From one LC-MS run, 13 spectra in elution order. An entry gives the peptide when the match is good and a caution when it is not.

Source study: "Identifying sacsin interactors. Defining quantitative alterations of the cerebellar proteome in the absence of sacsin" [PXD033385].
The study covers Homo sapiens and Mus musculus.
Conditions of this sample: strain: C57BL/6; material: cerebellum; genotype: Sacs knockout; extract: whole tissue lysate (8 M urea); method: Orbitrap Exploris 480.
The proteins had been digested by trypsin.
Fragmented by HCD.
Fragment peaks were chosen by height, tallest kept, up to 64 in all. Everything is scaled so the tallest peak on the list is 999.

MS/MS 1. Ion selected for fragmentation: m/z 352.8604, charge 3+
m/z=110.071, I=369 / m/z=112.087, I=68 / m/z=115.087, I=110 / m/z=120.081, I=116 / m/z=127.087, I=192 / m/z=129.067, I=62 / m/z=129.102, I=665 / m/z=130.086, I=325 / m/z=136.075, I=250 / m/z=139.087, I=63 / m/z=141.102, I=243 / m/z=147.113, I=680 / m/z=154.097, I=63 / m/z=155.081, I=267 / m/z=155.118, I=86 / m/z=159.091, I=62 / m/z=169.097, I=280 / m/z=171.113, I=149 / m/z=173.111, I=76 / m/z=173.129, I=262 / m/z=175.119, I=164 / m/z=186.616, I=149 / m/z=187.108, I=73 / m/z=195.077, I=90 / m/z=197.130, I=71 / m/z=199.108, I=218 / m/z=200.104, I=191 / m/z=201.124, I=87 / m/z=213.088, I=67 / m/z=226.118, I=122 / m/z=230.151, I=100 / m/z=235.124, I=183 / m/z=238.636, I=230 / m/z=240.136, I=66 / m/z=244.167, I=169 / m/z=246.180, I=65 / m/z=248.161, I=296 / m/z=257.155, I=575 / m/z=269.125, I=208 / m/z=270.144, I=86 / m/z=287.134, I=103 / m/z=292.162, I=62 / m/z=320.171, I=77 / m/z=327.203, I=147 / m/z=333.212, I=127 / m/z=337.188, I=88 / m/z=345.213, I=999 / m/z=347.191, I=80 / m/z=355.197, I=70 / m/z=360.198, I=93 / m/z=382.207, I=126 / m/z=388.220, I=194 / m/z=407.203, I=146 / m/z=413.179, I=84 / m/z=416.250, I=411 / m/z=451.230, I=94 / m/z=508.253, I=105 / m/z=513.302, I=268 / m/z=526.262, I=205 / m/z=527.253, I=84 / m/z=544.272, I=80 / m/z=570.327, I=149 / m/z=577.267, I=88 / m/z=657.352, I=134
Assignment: QASISGPAPTK
Match probability: 99%
Identified fragments: y1 +K at 147.113, y2 +T at 248.161, y3 +P at 345.213, y3 2+ at 173.111, y4 +A at 416.250, y5 +P at 513.302, y5 2+ at 257.155, y6 +G at 570.327, y7 +S at 657.352, b2 +QA at 200.104, b3 +S at 287.134, b6 +ISG at 544.272, y1-H2O at 129.102, y1-NH3 at 130.086, y2-H2O at 230.151, y3-H2O at 327.203, y7-H2O 2+ at 320.171, b3-H2O at 269.125, b4-H2O at 382.207, b6-H2O at 526.262, b6-NH3 at 527.253, parent-NH3 3+ at 347.191, int GP-CO at 127.087, int PA-CO at 141.102, int GP at 155.081, int PA at 169.097, int PT-CO at 171.113, int SI-CO at 173.129, int PT at 199.108, int SI at 201.124, int GPA at 226.118, int APT at 270.144, int ISGP at 355.197

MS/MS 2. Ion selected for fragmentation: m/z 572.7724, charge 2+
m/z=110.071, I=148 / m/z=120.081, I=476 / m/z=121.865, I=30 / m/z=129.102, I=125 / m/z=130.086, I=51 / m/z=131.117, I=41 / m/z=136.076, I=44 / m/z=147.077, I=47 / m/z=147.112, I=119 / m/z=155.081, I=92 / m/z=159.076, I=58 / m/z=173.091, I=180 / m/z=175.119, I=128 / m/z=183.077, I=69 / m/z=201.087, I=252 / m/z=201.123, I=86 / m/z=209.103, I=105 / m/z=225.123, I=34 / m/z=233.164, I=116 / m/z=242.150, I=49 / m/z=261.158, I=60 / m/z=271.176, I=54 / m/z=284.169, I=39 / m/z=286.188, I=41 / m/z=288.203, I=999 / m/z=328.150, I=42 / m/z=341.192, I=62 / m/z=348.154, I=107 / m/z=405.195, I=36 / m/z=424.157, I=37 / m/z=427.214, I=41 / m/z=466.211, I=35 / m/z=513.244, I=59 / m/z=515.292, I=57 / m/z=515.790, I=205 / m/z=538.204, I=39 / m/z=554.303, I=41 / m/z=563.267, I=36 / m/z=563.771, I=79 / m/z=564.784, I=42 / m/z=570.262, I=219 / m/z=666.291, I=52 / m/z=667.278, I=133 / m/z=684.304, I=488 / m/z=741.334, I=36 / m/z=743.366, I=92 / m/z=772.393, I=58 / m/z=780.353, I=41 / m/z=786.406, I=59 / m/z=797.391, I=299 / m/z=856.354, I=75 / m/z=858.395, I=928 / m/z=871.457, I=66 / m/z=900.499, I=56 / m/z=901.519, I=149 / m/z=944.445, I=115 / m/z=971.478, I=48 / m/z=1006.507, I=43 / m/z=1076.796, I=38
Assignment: EAFLNGGDGHK
Match probability: 99%
Identified fragments: y1 +K at 147.112, y2 +H at 284.169, y3 +G at 341.192, y5 +GD at 513.244, y6 +G at 570.262, y7 +N at 684.304, y8 +L at 797.391, y9 +F at 944.445, b2 +EA at 201.087, b3 +F at 348.154, y1-H2O at 129.102, y1-NH3 at 130.086, y7-H2O at 666.291, y7-NH3 at 667.278, y8-NH3 at 780.353, b2-H2O at 183.077, a2 at 173.091, parent-H2O 2+ at 563.771, int FL-CO at 233.164, int FL at 261.158, Imm-H at 110.071, Imm-F at 120.081

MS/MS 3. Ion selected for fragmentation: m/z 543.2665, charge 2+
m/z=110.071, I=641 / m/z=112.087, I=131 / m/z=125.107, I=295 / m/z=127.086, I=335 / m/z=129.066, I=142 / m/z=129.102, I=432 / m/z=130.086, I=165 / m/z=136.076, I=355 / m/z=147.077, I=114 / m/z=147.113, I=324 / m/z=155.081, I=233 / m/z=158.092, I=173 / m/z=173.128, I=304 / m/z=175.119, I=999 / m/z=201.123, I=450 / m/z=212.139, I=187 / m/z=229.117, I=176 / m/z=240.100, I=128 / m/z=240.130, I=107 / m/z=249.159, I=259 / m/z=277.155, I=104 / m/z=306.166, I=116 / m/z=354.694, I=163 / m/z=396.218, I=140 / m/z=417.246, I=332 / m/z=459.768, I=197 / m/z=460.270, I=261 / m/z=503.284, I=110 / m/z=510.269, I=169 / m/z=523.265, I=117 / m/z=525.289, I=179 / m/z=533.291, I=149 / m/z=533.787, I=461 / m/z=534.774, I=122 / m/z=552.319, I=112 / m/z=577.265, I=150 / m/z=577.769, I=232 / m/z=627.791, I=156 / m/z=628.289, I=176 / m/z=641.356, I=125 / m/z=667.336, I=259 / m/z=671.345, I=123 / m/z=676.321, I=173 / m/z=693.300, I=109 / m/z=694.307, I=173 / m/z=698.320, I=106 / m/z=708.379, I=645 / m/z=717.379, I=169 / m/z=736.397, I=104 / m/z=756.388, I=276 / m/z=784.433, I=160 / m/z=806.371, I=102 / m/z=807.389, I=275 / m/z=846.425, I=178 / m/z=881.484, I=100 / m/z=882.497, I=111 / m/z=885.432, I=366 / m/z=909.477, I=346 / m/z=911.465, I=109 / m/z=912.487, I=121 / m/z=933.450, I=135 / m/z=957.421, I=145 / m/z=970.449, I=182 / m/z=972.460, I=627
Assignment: KGSHWWER
Match probability: 90%
Identified fragments: y1 +R at 175.119, y4 +WWE at 676.321, y7 +GSH at 957.421, y1-NH3 at 158.092, Imm-H at 110.071, Imm-R-NH3 at 112.087

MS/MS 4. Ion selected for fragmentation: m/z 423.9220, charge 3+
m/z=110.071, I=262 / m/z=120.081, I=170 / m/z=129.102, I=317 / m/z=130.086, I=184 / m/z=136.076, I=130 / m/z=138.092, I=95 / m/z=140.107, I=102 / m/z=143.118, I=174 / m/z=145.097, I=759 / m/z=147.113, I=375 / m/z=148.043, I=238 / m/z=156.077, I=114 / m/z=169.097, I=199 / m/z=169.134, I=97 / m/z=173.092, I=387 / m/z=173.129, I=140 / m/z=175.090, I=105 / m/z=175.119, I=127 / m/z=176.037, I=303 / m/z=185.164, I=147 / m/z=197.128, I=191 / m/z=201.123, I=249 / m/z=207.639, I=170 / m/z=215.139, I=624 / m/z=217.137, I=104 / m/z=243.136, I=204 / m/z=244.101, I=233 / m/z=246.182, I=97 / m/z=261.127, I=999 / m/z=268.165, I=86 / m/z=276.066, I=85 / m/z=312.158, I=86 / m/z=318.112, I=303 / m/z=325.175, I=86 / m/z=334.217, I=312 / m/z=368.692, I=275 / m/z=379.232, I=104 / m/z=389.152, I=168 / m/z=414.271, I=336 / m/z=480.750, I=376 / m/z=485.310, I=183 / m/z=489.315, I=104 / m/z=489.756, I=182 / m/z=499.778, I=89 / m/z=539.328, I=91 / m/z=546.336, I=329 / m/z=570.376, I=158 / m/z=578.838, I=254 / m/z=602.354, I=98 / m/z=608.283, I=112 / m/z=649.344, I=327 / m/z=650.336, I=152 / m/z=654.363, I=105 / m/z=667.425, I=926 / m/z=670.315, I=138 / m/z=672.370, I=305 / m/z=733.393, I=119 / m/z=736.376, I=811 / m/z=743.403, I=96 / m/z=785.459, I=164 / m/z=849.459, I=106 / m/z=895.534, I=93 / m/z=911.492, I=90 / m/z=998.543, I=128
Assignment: LSRVESLAPAVK
Match probability: 99%
Identified fragments: y1 +K at 147.113, y2 +V at 246.182, y4 +PA at 414.271, y4 2+ at 207.639, y5 +A at 485.310, y11 2+ at 578.838, b2 +LS at 201.123, b6 at 672.370, b7 +L at 785.459, y1-H2O at 129.102, y1-NH3 at 130.086, b6-H2O at 654.363, a2 at 173.129, int PAV at 268.165

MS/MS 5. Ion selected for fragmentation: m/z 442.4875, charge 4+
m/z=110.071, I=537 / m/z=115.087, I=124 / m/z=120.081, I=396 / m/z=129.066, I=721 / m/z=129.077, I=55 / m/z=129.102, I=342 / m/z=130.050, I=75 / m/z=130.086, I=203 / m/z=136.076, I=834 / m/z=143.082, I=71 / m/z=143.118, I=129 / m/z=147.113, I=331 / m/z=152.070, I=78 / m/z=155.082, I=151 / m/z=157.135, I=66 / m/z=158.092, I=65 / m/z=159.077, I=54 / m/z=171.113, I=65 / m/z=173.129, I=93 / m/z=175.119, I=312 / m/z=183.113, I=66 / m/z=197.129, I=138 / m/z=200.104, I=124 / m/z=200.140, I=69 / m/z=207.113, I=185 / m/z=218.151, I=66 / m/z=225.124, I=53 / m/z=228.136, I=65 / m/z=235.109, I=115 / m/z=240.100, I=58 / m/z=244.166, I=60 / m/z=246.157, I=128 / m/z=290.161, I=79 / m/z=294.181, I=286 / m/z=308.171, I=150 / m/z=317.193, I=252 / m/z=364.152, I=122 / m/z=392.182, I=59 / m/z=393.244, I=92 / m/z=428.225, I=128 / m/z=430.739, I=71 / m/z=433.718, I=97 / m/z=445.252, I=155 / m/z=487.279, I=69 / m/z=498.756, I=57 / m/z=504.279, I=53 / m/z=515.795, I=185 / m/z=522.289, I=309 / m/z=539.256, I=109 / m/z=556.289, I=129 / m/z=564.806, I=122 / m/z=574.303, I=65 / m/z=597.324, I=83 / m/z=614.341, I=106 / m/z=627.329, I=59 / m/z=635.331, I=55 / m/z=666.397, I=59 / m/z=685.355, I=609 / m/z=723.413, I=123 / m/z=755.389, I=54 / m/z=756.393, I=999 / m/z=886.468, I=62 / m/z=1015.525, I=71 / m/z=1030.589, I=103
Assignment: GIHPIRIADGYEQAAR
Match probability: 99%
Identified fragments: y1 +R at 175.119, y2 +A at 246.157, y3 +A at 317.193, y4 +Q at 445.252, b2 +GI at 171.113, b3 +H at 308.171, b9 2+ at 487.279, b10 +G at 1030.589, b10 2+ at 515.795, b11 2+ +Y at 597.324, y1-NH3 at 158.092, y4-NH3 at 428.225, y5-H2O at 556.289, b3-H2O at 290.161, a2 at 143.118, int PIRIAD at 666.397, Imm-H at 110.071, Imm-Y at 136.076

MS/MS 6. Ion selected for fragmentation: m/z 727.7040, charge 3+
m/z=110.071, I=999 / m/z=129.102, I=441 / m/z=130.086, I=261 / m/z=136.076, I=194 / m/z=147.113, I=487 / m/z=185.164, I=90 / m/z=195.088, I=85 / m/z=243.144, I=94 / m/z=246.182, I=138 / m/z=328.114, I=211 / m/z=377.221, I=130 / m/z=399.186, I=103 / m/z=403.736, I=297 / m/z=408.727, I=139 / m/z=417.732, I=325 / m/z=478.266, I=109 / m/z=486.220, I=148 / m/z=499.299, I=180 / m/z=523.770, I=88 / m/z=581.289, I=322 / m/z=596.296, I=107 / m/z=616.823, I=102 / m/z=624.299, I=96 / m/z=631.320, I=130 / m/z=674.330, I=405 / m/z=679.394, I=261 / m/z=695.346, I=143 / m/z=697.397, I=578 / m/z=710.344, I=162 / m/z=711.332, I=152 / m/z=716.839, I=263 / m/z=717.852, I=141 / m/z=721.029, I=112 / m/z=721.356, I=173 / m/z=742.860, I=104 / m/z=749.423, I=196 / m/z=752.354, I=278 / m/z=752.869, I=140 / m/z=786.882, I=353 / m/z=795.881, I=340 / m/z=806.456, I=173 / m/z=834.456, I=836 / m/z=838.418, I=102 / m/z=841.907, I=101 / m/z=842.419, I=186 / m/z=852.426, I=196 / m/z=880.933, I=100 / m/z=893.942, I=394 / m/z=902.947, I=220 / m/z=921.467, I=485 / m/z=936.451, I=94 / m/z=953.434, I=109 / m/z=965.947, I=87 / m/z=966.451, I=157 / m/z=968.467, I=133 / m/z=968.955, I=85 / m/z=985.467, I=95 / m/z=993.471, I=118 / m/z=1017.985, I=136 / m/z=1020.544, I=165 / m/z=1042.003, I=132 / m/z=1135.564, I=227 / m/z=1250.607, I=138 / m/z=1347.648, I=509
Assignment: GRVSVPTHPDDVGDASLTMVK
Match probability: 99%
Identified fragments: y1 +K at 147.113, y2 +V at 246.182, y3 +M at 377.221, y4 +T at 478.266, y7 +ASL at 749.423, y9 +GD at 921.467, y10 +V at 1020.544, y11 +D at 1135.564, y12 +D at 1250.607, y13 +P at 1347.648, y13 2+ at 674.330, y14 2+ +H at 742.860, y16 2+ +PT at 841.907, b5 at 499.299, b7 +PT at 697.397, b8 +H at 834.456, b8 2+ at 417.732, b10 2+ +PD at 523.770, b11 2+ +D at 581.289, b14 2+ +VGD at 716.839, b15 2+ +A at 752.354, b16 2+ +S at 795.881, b17 2+ +L at 852.426, b18 2+ +T at 902.947, b19 2+ +M at 968.467, b20 2+ +V at 1017.985, y1-H2O at 129.102, y1-NH3 at 130.086, b7-H2O at 679.394, b8-H2O 2+ at 408.727, b16-H2O 2+ at 786.882, b18-H2O 2+ at 893.942, int PDD at 328.114, Imm-H at 110.071

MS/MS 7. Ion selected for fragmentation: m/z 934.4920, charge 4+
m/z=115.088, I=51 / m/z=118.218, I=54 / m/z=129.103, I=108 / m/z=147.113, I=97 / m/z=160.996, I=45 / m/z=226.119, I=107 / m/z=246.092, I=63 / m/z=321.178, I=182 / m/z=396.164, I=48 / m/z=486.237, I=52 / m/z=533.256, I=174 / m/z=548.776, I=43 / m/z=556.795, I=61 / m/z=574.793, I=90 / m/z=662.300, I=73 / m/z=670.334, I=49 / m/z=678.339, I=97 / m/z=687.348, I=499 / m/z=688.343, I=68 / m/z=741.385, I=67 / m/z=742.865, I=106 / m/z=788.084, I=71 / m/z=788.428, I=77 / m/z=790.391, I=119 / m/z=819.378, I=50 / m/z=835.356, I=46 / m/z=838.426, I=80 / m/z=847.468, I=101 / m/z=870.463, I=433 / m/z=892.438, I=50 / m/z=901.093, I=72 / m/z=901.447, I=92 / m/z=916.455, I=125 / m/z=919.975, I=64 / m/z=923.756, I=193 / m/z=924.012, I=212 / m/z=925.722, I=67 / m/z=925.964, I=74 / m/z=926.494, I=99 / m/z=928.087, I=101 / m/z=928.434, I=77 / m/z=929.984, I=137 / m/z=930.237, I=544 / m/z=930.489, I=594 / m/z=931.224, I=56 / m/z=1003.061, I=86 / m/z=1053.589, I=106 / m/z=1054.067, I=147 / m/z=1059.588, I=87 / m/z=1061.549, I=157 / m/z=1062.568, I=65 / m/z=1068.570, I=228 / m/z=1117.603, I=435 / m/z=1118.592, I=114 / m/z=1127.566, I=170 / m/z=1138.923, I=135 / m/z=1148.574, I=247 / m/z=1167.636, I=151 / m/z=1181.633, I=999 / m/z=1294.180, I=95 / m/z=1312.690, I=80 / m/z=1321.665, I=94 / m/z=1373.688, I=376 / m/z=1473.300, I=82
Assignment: MNQLLSRTPALSPQRPLTTQQPQSGTLKEPDSSK
Match probability: 99%
Identified fragments: y1 +K at 147.113, y3 +SS at 321.178, y5 +PD at 533.256, y6 +E at 662.300, y7 +K at 790.391, y10 +GTL at 1061.549, y11 +S at 1148.574, y11 2+ at 574.793, y13 +PQ at 1373.688, y17 2+ at 916.455, b2 +MN at 246.092, b6 at 687.348, b10 2+ at 556.795, b12 +LS at 1312.690, b15 2+ +PQR at 847.468, b18 2+ +PLT at 1003.061, b19 2+ +T at 1053.589, b20 2+ +Q at 1117.603, b21 2+ +Q at 1181.633, b21 3+ at 788.084, b23 2+ +PQ at 1294.180, b27 2+ at 1473.300, b31 3+ at 1138.923, y1-H2O at 129.103, y13-H2O 2+ at 678.339, y14-NH3 2+ at 742.865, b6-NH3 at 670.334, b8-H2O at 926.494, parent-H2O 4+ at 929.984, parent-NH3 4+ at 930.237, int PQ at 226.119, parent-NH3 4+ isotope at 930.489

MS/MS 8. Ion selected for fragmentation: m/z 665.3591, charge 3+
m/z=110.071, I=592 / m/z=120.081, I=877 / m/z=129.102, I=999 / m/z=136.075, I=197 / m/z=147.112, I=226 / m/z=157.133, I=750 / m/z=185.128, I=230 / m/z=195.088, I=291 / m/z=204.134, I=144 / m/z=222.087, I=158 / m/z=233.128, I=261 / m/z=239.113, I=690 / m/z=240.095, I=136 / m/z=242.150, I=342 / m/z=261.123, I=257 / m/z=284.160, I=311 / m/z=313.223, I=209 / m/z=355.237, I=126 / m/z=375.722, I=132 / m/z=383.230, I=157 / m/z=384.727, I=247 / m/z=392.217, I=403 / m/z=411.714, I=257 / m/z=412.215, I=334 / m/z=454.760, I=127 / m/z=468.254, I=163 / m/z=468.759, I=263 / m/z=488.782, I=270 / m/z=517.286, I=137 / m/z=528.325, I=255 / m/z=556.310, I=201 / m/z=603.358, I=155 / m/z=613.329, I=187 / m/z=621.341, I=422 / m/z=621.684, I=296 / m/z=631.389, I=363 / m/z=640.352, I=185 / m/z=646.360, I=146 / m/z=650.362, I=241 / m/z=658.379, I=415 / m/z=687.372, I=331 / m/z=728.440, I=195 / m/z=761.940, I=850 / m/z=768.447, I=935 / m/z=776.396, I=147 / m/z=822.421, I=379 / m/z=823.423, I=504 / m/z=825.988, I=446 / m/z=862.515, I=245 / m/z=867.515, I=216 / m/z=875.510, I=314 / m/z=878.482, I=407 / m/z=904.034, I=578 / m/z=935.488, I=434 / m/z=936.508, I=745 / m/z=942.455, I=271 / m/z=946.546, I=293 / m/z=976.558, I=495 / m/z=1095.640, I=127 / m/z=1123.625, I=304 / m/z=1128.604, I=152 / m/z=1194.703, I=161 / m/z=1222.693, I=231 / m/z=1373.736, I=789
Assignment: THPSVVPGC[Carbamidomethyl]IAFSLPQRK
Match probability: 90%
Identified fragments: y1 +K at 147.112, y4 +PQR at 528.325, y6 +SL at 728.440, y7 +F at 875.510, y8 +A at 946.546, y12 at 1373.736, y12 2+ at 687.372, y16 2+ at 878.482, b2 +TH at 239.113, b6 at 621.341, y1-H2O at 129.102, int PSV at 284.160, int PSVV at 383.230, Imm-H at 110.071, Imm-F at 120.081
Another precursor seems to contribute: APIRPDIVNFVHTNLRK [z=3] - y5 at 631.389, b6 at 650.362, y6 at 768.447, b8 at 862.515, y7 at 867.515, b9 at 976.558, b10 at 1123.625, b11 at 1222.693

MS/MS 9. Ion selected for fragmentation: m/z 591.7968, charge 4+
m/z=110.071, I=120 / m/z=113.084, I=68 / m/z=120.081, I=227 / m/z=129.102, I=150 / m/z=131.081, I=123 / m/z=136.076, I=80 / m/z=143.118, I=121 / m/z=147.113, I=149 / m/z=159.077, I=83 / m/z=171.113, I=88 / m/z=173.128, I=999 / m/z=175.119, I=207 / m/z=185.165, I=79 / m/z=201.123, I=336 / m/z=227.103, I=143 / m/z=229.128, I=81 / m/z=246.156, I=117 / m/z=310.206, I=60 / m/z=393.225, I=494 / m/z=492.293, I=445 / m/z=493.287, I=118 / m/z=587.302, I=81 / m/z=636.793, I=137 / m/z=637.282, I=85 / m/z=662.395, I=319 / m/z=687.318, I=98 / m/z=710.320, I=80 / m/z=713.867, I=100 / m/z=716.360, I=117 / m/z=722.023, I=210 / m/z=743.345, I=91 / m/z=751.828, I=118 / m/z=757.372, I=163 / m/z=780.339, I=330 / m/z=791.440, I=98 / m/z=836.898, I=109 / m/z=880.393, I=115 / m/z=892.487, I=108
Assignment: SLPELDRDKSDSETEGLVFAR
Match probability: 90%
Identified fragments: y1 +R at 175.119, y2 +A at 246.156, y3 +F at 393.225, y4 +V at 492.293, y6 +GL at 662.395, y7 +E at 791.440, y8 +T at 892.487, y19 3+ at 722.023, b2 +SL at 201.123, b16 2+ at 880.393, y2-NH3 at 229.128, a2 at 173.128, parent-H2O 4+ at 587.302, int GL-CO at 143.118, int GL at 171.113, int PE at 227.103, Imm-F at 120.081

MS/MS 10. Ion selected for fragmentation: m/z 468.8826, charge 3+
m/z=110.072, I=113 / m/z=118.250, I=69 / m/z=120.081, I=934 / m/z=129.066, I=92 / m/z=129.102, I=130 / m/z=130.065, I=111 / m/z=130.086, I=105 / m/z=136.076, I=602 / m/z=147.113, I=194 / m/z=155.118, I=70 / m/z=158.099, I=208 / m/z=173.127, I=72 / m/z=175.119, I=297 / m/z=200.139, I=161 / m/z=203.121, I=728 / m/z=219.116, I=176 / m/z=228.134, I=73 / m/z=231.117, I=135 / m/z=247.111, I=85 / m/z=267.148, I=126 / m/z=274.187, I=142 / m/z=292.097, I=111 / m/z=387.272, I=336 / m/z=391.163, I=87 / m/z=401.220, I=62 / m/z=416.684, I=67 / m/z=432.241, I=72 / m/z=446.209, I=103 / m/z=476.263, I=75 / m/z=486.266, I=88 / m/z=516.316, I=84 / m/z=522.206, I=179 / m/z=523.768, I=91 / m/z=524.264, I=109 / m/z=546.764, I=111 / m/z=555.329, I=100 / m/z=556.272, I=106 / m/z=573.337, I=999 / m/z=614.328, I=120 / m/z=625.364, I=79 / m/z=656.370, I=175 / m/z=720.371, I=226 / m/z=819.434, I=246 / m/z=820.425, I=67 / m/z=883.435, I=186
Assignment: M[Oxidation]VSGMYM[Oxidation]GELVR
Match probability: 65%
Close rivals: MVSGM[Oxidation]YM[Oxidation]GELVR (35%)
The fragments leave the site open.
Identified fragments under the best match: y1 +R at 175.119, y2 +V at 274.187, y3 +L at 387.272, y4 +E at 516.316, y5 +G at 573.337, y6 +M[Oxidation] at 720.371, y7 +Y at 883.435, b2 +M[Oxidation]V at 247.111, b4 +SG at 391.163, b5 +M at 522.206, y5-H2O at 555.329, y6-CH4SO at 656.370, y7-CH4SO at 819.434, a2 at 219.116, Imm-Y at 136.076

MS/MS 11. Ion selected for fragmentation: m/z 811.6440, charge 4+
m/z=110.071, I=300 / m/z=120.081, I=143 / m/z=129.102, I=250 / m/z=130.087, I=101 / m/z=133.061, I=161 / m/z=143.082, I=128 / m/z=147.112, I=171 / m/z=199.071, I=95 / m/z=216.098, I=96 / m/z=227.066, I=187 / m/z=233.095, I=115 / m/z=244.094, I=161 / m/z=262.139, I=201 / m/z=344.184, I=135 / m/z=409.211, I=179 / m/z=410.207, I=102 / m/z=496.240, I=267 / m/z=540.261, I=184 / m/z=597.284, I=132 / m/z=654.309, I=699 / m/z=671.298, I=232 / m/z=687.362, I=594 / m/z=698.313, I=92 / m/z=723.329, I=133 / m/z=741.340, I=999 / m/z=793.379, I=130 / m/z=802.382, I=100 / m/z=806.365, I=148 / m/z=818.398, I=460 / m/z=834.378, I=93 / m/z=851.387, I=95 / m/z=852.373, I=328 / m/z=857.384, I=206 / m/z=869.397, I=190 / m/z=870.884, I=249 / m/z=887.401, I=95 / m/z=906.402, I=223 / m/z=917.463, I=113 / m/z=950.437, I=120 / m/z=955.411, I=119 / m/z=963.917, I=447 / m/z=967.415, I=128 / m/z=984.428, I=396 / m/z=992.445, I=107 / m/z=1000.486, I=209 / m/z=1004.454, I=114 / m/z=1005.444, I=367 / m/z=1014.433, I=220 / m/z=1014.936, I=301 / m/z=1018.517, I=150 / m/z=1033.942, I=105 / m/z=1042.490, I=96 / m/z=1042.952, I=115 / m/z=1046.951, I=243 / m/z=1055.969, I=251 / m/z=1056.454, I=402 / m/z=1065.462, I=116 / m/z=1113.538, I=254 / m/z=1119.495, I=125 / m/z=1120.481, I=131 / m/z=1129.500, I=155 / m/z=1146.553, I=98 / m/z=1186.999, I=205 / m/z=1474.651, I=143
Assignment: AADGPGDRFIIGESQAGEQPTQTVMPGQVMR
Match probability: 90%
Identified fragments: y6 at 687.362, y6 2+ at 344.184, y7 +M at 818.398, y8 +V at 917.463, y9 +T at 1018.517, b2 +AA at 143.082, b9 at 887.401, b10 +I at 1000.486, b16 2+ at 793.379, b19 2+ +GEQ at 950.437, b9-H2O at 869.397, int ADG at 244.094, Imm-F at 120.081
Another precursor seems to contribute: MTVAHMWFDNQIHEADTTEDQSGTSFDK [z=4] - y1 at 147.112, b2 at 233.095, y2 at 262.139, y3 at 409.211, y4 at 496.240, b5 at 540.261, y5 at 597.284, y6 at 654.309, b6 at 671.298, y7 at 741.340, b7 at 857.384, y9 at 984.428, b8 at 1004.454

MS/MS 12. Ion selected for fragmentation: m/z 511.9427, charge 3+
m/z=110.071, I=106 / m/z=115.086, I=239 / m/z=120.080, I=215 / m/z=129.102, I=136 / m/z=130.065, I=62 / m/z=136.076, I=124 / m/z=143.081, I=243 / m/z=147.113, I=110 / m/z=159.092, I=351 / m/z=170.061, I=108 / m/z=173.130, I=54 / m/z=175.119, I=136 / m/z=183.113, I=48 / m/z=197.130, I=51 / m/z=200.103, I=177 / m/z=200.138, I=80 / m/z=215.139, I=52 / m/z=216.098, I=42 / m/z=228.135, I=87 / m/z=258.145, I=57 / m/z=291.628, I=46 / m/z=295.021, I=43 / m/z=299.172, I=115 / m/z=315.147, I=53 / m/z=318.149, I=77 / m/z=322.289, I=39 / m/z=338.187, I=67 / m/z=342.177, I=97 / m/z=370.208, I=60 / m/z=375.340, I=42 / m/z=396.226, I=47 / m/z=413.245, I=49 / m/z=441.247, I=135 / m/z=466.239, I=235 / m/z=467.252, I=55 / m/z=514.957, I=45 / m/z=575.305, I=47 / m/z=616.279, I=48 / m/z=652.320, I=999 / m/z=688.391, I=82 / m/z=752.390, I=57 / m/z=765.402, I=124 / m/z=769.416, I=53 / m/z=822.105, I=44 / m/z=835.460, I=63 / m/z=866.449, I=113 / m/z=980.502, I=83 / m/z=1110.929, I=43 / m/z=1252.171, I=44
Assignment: AAAQVLNTLWQYR
Match probability: 99%
Identified fragments: y1 +R at 175.119, y2 +Y at 338.187, y3 +Q at 466.239, y4 +W at 652.320, y5 +L at 765.402, y6 +T at 866.449, y7 +N at 980.502, b2 +AA at 143.081, b4 +AQ at 342.177, b5 +V at 441.247, b8 +LNT at 769.416, y4-NH3 2+ at 318.149, b8-NH3 at 752.390, a2 at 115.086, int TL-H2O at 197.130, int AQ at 200.103, int QV-CO at 200.138, int TL at 215.139, int NT at 216.098, int QV at 228.135, int AQV at 299.172, int WQ at 315.147, int AAQV at 370.208, Imm-Y at 136.076, Imm-W at 159.092

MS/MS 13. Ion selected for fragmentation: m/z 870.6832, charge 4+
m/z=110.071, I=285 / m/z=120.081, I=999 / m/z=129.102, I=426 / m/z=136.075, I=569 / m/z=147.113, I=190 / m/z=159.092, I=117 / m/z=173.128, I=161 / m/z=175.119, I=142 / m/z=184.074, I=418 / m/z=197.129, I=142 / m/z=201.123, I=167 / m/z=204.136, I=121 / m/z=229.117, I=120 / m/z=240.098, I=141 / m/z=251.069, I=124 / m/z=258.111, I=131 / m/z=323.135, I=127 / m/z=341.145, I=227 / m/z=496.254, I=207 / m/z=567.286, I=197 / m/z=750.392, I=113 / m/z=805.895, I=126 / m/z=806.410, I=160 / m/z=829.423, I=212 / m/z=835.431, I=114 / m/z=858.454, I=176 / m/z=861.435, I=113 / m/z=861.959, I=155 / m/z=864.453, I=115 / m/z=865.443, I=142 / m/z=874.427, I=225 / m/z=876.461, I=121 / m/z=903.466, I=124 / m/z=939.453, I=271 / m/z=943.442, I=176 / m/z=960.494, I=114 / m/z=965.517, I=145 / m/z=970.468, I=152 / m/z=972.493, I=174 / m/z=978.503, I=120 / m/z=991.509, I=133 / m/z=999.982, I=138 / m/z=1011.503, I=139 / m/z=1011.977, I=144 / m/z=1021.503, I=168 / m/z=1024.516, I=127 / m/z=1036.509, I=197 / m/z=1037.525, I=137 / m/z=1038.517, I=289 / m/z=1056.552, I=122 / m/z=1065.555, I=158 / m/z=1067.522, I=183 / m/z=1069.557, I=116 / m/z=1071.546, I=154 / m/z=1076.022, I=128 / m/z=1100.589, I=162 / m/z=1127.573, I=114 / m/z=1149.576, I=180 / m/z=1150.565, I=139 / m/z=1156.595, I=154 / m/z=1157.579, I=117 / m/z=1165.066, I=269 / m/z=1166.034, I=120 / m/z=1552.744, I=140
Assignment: KYQGFSIDVLDALSNYLGFNYEIYVAPDHK
Match probability: 90%
Identified fragments: y1 +K at 147.113, y4 +PDH at 496.254, y5 +A at 567.286, y7 +YV at 829.423, y9 +EI at 1071.546, y13 at 1552.744, y20 2+ at 1165.066, b8 at 939.453, b9 +V at 1038.517, y1-H2O at 129.102, b7-H2O at 806.410, b9-NH3 at 1021.503, Imm-H at 110.071, Imm-F at 120.081, Imm-Y at 136.075